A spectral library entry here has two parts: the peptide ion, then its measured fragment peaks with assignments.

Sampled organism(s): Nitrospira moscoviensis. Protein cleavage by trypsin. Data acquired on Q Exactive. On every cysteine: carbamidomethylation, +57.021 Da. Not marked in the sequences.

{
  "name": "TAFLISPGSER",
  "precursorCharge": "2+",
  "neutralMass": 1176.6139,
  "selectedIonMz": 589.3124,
  "peaks": [[84.0811, 5], [86.0966, 27, "immonium L/I"], [101.0710, 5], [110.0713, 11], [120.0804, 100, "immonium F"], [129.1019, 7], [145.0965, 30, "a2+"], [147.1118, 3], [159.0915, 5], [173.0913, 50, "b2+"], [175.1181, 22, "y1+"], [183.1121, 3, "int(IS-H2O)"], [199.1790, 3], [201.1228, 8, "int(IS)"], [219.1116, 5, "int(AF)"], [233.1637, 26, "int(FL-CO)"], [249.0990, 3], [249.1228, 5], [261.1589, 22, "int(FL)"], [268.1637, 4], [273.1355, 4, "y5++"], [275.1370, 14], [302.1487, 4, "b3-H2O+"], [320.1229, 3], [320.1589, 57, "b3+"], [332.1930, 4, "int(AFL)"], [405.2456, 7, "a4+"], [433.2409, 7, "b4+"], [528.2357, 9, "y5-NH3+"], [545.2651, 33, "y5+"], [602.2828, 4], [614.2846, 5, "y6-H2O+"], [615.2717, 5, "y6-NH3+"], [632.2974, 62, "y6+"], [727.3589, 4], [745.3799, 63, "y7+"], [772.4323, 9], [858.4625, 29, "y8+"], [1005.5331, 13, "y9+"], [1006.5234, 5]]
}
ID confidence: firm

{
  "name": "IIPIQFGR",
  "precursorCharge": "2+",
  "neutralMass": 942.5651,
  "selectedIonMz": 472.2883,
  "peaks": [[69.0703, 2], [70.0656, 51, "immonium P"], [72.0814, 3], [74.0605, 2], [75.2585, 2], [84.0448, 2, "immonium Q-NH3"], [84.0809, 5], [86.0966, 100, "immonium L/I"], [101.0711, 6, "immonium Q"], [110.0714, 5], [112.0871, 2, "immonium R-NH3"], [115.0865, 2], [119.0491, 3], [120.0805, 20, "immonium F"], [129.1022, 4], [130.0650, 2], [136.0751, 5], [147.1125, 3], [158.0916, 2, "y1-NH3+"], [175.1184, 8, "y1+"], [176.1065, 2], [183.1484, 51, "int(IP-CO)"], [199.1796, 50, "a2+"], [211.1431, 12, "int(IP)"], [227.1743, 10, "b2+"], [232.1395, 3, "y2+"], [242.1494, 2, "int(IQ)"], [339.2018, 8, "int(PIQ)"], [359.2039, 19, "y6++"], [362.1821, 2, "y3-NH3+"], [363.7880, 2], [379.2066, 12, "y3+"], [381.7980, 2], [426.7962, 2], [489.2508, 5, "y4-H2O+"], [490.2387, 7, "y4-NH3+"], [507.2651, 43, "y4+"], [620.3484, 19, "y5+"], [700.3783, 3, "y6-NH3+"], [717.4012, 50, "y6+"]]
}
ID confidence: firm